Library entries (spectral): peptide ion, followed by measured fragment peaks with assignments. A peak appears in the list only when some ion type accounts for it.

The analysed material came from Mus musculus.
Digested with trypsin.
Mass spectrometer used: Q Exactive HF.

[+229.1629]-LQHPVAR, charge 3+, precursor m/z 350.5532
101.07;3 <Imm-Q>
110.07;100 <Imm-H>
112.09;4 <Imm-R-17>
143.12;2 <int. VA-28>
157.11;1 <y1-18>
158.09;9 <y1-17>
169.13;26 <int. PV-28>
171.11;4 <int. VA>
175.12;31 <y1>
197.13;10 <int. PV>
221.64;7 <y4(2+)>
229.13;11 <y2-17>
230.17;45 <whole tag>
246.16;18 <y2>
268.17;4 <int. PVA>
290.17;1 <y5(2+)>
304.69;1 <b3(2+)>
315.26;22 <a1>
328.20;3 <y3-17>
343.25;50 <b1>
345.22;30 <y3>
424.27;2 <y4-18>
425.25;5 <y4-17>
442.28;32 <y4>
443.32;13 <a2>
471.31;36 <b2>
580.38;4 <a3>
608.37;2 <b3>
Reliability: very strong

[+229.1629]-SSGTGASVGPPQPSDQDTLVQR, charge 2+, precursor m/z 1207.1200
155.08;8 <int. GP>
158.09;8 <y1-17>
175.12;46 <y1>
226.12;9 <int. PQ>
228.13;6 <int. VQ>
230.17;81 <whole tag>
286.15;15 <y2-17>
303.18;11 <y2>
317.20;27 <b1>
323.17;11 <int. PPQ>
376.24;9 <a2>
380.19;7 <int. GPPQ>
402.25;9 <y3>
404.23;13 <b2>
461.26;15 <b3>
515.33;8 <y4>
534.31;14 <a4>
543.21;10 <int. PSDQD>
562.30;20 <b4>
616.38;80 <y5>
619.33;39 <b5>
622.28;10 <int. PPQPSD>
662.37;30 <a6>
690.36;57 <b6>
731.40;9 <y6>
740.88;7 <y13(2+)>
749.40;26 <a7>
759.39;27 <b7-18>
777.40;100 <b7>
841.45;7 <y7-18>
842.43;8 <y7-17>
848.47;27 <a8>
858.45;23 <b8-18>
859.46;66 <y7>
876.46;34 <b8>
915.47;7 <b9-18>
933.49;57 <b9>
974.49;7 <y8>
1158.58;48 <y10>
1198.60;6 <precursor-17(2+)>
1227.65;7 <a12>
1255.65;13 <b12>
1383.69;19 <y12>
1480.74;22 <y13>
1537.76;25 <y14>
1636.82;6 <y15>
1723.86;6 <y16>
Reliability: very strong